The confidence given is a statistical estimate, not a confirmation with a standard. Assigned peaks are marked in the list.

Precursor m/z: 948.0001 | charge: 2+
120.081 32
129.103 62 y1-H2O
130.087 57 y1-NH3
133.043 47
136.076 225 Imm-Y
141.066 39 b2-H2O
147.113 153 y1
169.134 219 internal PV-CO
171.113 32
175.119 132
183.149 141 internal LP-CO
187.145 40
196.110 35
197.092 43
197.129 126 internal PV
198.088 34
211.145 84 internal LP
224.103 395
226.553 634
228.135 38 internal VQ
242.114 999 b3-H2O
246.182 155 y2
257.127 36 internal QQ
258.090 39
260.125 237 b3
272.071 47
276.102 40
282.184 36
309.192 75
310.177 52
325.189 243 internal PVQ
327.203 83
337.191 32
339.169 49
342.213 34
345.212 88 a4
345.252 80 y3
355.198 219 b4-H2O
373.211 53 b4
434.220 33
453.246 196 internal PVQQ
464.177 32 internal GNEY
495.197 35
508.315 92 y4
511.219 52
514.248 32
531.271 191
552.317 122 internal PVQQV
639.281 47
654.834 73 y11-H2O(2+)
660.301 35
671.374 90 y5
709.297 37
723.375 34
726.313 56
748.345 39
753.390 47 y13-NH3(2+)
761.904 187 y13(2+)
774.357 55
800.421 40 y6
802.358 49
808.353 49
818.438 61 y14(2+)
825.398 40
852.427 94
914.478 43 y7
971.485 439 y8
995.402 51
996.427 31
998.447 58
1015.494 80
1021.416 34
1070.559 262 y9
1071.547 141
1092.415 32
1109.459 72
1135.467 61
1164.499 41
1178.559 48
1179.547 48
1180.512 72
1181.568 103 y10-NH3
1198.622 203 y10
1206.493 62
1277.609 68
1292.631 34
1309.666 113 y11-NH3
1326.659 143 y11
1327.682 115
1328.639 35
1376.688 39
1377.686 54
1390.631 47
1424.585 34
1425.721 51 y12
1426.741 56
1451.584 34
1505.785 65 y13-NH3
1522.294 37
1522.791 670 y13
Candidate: GTTLPVQQVGNEYYVVK
Reliability: 99%
Molecular formula: C86H135N21O27; Monoisotopic mass: 1893.9836 Da; Precursor mass error: +1.1 ppm; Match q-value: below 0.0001; Measured neutral mass: 1893.986 Da; Order not shown by the fragments: G1-T3

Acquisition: The sample analysed here came from Fervidobacterium pennivorans DSM 9078. Sample conditions: strain: DSM 9078; genome: CP003260. The proteins had been digested by trypsin. The instrument was Orbitrap Exploris 480.